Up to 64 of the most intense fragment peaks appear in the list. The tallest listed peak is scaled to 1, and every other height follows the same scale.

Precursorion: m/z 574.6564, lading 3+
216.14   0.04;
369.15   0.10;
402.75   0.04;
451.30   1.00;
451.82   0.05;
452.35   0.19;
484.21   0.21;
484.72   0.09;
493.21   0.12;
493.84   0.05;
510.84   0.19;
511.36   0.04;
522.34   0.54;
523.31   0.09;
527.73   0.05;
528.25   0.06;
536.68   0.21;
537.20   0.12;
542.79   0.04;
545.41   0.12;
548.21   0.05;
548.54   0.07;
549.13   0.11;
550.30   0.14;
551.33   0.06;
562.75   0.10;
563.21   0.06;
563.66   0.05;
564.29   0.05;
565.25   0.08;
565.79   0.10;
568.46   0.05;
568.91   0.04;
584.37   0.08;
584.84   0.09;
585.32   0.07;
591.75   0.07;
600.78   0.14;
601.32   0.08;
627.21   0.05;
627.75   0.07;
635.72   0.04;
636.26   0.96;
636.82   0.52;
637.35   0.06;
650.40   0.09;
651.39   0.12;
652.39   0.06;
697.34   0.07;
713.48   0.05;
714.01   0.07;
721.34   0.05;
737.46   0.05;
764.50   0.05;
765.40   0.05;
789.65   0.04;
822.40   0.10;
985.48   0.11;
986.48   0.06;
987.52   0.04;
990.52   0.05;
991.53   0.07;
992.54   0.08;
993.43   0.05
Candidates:
* [TMTpro]-LSSETYSQAK[TMTpro]: 0.99
Modified residues: a TMTpro tag on the N-terminus and a TMTpro tag on K10 | Formula: C63[13C]14H126N14[15N]4O25 | Theoretical neutral mass: 1720.9493 Da | Precursor error: -1.1 ppm | Explained intensity: 49% | Cleavages seen: 7 of 9 | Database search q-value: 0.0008 | Taxon: Homo sapiens
Peak assignments:
216.14   0.04 "?";
369.15   0.10 "y4++";
402.75   0.04 "?";
451.30   1.00 "y1+";
451.82   0.05 "?";
452.35   0.19 "?";
484.21   0.21 "b6-H2O++";
484.72   0.09 "?";
493.21   0.12 "b6++";
493.84   0.05 "?";
510.84   0.19 "?";
511.36   0.04 "?";
522.34   0.54 "y2+";
523.31   0.09 "y2+ isotope";
527.73   0.05 "?";
528.25   0.06 "?";
536.68   0.21 "b7++";
537.20   0.12 "?";
542.79   0.04 "?";
545.41   0.12 "?";
548.21   0.05 "?";
548.54   0.07 "?";
549.13   0.11 "?";
550.30   0.14 "?";
551.33   0.06 "?";
562.75   0.10 "?";
563.21   0.06 "?";
563.66   0.05 "?";
564.29   0.05 "?";
565.25   0.08 "?";
565.79   0.10 "y7++";
568.46   0.05 "?";
568.91   0.04 "?";
584.37   0.08 "?";
584.84   0.09 "?";
585.32   0.07 "?";
591.75   0.07 "?";
600.78   0.14 "?";
601.32   0.08 "?";
627.21   0.05 "?";
627.75   0.07 "?";
635.72   0.04 "?";
636.26   0.96 "b9++";
636.82   0.52 "?";
637.35   0.06 "?";
650.40   0.09 "y3+";
651.39   0.12 "?";
652.39   0.06 "?";
697.34   0.07 "?";
713.48   0.05 "?";
714.01   0.07 "?";
721.34   0.05 "b4+";
737.46   0.05 "y4+";
764.50   0.05 "?";
765.40   0.05 "?";
789.65   0.04 "?";
822.40   0.10 "b5+";
985.48   0.11 "b6+";
986.48   0.06 "b6+ isotope";
987.52   0.04 "?";
990.52   0.05 "?";
991.53   0.07 "?";
992.54   0.08 "?";
993.43   0.05 "?"

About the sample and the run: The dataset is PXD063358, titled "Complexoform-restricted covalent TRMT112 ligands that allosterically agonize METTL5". Biological source: Homo sapiens. Sample details: strain: Ramos; material: cells; extract: streptavidin enrichment of probe-labelled proteins (protein-directed ABPP); method: TMT multiplex, MS3, Orbitrap; multiplexed conditions: DMSO or competitors FWG-1A, FWG-1B, FWG-2A, FWG-2B (50 µM, 3 h) followed by alkyne probes FWG-3A, FWG-3B, FWG-4A, FWG-4B (10 µM, 1 h); fraction: 07. The sample was digested using trypsin. Peptide fragmentation: CID. Fragment tolerance: 0.5 m/z.